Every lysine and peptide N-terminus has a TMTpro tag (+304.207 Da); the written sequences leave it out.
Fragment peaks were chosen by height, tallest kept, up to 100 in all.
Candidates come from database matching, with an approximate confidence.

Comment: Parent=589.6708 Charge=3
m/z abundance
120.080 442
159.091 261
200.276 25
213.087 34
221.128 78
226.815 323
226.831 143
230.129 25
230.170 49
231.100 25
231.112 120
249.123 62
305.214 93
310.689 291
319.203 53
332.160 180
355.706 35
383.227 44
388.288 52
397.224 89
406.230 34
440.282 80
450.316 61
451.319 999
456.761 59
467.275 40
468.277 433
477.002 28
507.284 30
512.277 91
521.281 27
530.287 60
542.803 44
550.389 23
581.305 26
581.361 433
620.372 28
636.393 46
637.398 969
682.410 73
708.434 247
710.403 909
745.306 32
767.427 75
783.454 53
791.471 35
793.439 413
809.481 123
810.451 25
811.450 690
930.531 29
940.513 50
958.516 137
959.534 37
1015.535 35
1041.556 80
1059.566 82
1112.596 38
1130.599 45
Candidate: YLETFTAWK
Chance of being right: 99%
Could also be: n/a
Elemental formula: C73[13C]14H129N13[15N]4O21
Mass error: +0.3 ppm
Share of listed intensity explained: 80%
Backbone bonds with an ion: 8 of 8
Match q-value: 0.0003
Protein's organism: Bdellovibrio bacteriovorus
Measured neutral mass: 1765.991 Da
Stretches of unproven order: none
Peak identities: 120.080 = F immonium; 159.091 = W immonium; 221.128 = internal-TF-CO; 231.112 = internal-TF-H2O; 249.123 = internal-TF; 305.214 = tag ion; 310.689 = y2-NH3(2+); 319.203 = y2(2+); 440.282 = a1; 451.319 = y1; 468.277 = b1; 581.361 = b2; 620.372 = y2-NH3; 637.398 = y2; 682.410 = a3; 708.434 = y3; 710.403 = b3; 783.454 = a4; 791.471 = y4-H2O; 793.439 = b4-H2O; 809.481 = y4; 811.450 = b4; 940.513 = b5-H2O; 958.516 = b5; 1041.556 = b6-H2O; 1059.566 = b6; 1112.596 = b7-H2O; 1130.599 = b7

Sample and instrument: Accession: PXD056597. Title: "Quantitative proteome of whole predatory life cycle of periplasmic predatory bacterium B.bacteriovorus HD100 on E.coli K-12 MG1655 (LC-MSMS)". The biological source of the sample is Bdellovibrio bacteriovorus HD100. Sample details: strain: HD100 and K-12 MG1655; material: cell pellet; genotype: wild type; medium: Ca/HEPES buffer. The digesting enzyme was trypsin. The experiment used Orbitrap Fusion Lumos as its mass spectrometer.